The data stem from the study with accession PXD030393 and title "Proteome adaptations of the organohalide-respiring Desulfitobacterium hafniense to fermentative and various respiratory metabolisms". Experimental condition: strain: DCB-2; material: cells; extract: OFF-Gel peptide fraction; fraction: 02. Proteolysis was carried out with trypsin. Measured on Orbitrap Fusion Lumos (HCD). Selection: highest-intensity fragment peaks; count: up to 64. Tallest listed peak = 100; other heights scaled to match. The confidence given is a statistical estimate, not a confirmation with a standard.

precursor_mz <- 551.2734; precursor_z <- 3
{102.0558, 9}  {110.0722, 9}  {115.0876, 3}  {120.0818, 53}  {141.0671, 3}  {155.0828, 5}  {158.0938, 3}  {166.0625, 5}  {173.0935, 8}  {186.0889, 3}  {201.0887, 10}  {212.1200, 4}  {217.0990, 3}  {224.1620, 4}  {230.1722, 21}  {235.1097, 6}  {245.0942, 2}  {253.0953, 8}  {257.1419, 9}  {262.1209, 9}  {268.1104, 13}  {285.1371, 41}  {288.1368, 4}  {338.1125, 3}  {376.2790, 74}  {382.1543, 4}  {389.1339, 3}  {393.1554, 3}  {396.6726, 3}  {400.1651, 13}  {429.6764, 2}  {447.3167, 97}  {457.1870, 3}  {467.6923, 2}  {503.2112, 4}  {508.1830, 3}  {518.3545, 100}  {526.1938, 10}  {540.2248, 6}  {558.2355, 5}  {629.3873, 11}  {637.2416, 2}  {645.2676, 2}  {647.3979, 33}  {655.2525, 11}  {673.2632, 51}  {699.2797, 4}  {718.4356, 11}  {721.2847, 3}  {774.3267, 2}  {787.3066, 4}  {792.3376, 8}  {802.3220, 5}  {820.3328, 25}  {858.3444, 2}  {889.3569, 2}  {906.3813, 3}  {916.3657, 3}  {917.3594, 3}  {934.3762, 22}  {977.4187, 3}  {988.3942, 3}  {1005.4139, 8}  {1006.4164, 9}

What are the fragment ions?
  376.28 y1
  447.32 y2
  224.16 y2^2
  518.35 y3
  647.40 y4
  718.44 y5
  285.14 b2
  400.17 b3
  457.19 b4
  558.24 b5
  673.26 b6
  820.33 b7
  934.38 b8
  467.69 b8^2
  1005.41 b9
  503.21 b9^2
  629.39 y4-18
  382.15 b3-18
  540.22 b5-18
  655.25 b6-18
  802.32 b7-18
  916.37 b8-18
  988.39 b9-17
  257.14 a2
  645.27 a6
  792.34 a7
  906.38 a8
  977.42 a9
  158.09 int NA-28
  173.09 int AE-28
  186.09 int NA
  201.09 int AE
  253.10 int HD
  262.12 int FN
  389.13 int DGTD
  102.06 imm E
  110.07 imm H
  120.08 imm F
  230.17 whole tag
  1006.42 b9 M+1

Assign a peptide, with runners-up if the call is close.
{"FHDGTDFNAEAAK[+229.1629]": "confident"}

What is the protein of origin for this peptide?
4-phytase (Dhaf_0453, B8G1Z7), residues 116 to 128.

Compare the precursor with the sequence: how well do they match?
Against the calculated m/z of 551.2686, the error is +8.6 ppm.